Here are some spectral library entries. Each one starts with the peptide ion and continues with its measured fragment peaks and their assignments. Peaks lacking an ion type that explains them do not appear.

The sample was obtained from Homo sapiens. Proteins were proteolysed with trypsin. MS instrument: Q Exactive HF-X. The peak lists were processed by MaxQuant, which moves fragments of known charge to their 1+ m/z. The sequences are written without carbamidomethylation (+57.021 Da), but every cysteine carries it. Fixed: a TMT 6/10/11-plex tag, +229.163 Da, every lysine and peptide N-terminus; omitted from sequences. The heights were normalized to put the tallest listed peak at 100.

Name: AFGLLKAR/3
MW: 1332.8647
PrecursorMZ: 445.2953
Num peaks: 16
112.087 7 immonium R-NH3
120.081 14 immonium F
158.093 10 y1-NH3+
175.120 39 y1+
230.171 97 tag ion
273.213 7 a1+
301.208 14 b1+
448.277 8 b2+
505.299 29 b3+
586.389 7 y3-NH3+
618.383 22 b4+
886.606 9 y6+
1033.675 18 y7+
1060.730 6 a6+
1088.727 20 b6+
1333.875 100 p+
P(correct): 99%

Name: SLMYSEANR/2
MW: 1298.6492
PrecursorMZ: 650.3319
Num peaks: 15
102.055 9 immonium E
112.087 15 immonium R-NH3
136.076 11 immonium Y
158.093 26 y1-NH3+
175.119 49 y1+
230.171 100 tag ion
272.136 10 y2-NH3+
317.203 17 b1+
360.200 16 y3+
430.287 16 b2+
561.328 22 b3+
724.393 12 b4+
811.425 10 b5+
940.468 12 b6+
1299.661 62 p+
P(correct): 99%

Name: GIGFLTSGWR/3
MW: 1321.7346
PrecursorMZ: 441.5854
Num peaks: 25
120.081 61 immonium F
158.093 9 y1-NH3+
159.092 24 immonium W
175.119 25 y1+
216.114 7 int GW-CO
230.171 17 tag ion
244.109 9 int GW
287.192 19 b1+
344.172 8 y2-NH3+
361.199 5 y2+
372.282 16 a2+
400.277 20 b2+
401.194 4 y3-NH3+
418.221 21 y3+
429.303 4 a3+
457.298 100 b3+
488.225 3 y4-NH3+
505.253 38 y4+
576.372 62 a4+
604.367 68 b4+
606.301 44 y5+
689.457 4 a5+
701.375 6 y6-H2O+
717.450 5 b5+
719.385 4 y6+
P(correct): 99%

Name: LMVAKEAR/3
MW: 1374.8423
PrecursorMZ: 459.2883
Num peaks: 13
102.055 12 immonium E
158.093 10 y1-NH3+
175.119 34 y1+
230.171 100 tag ion
246.157 38 y2+
315.260 8 a1+
343.255 12 b1+
474.296 15 b2+
1001.661 15 b5+
1033.605 14 y7+
1102.710 19 a6+
1130.704 26 b6+
1375.853 56 p+
P(correct): 99%

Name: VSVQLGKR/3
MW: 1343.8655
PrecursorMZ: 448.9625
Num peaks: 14
101.071 9 immonium Q
175.119 20 y1+
230.171 63 tag ion
301.244 7 a1+
329.240 11 b1+
416.272 26 b2+
487.345 6 a3+
515.340 18 b3+
572.373 18 y3-NH3+
643.399 13 b4+
685.458 6 y4-NH3+
702.484 5 y4+
1016.644 21 y7+
1344.876 100 p+
P(correct): 99%

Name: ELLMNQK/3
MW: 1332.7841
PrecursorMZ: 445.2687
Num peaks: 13
104.053 52 immonium M
230.171 77 tag ion
331.219 11 a1+
359.214 64 b1+
376.277 56 y1+
472.298 100 b2+
487.309 14 y2-NH3+
504.336 13 y2+
557.388 12 a3+
585.383 67 b3+
601.353 13 y3-NH3+
618.379 13 y3+
716.424 7 b4+
P(correct): 99%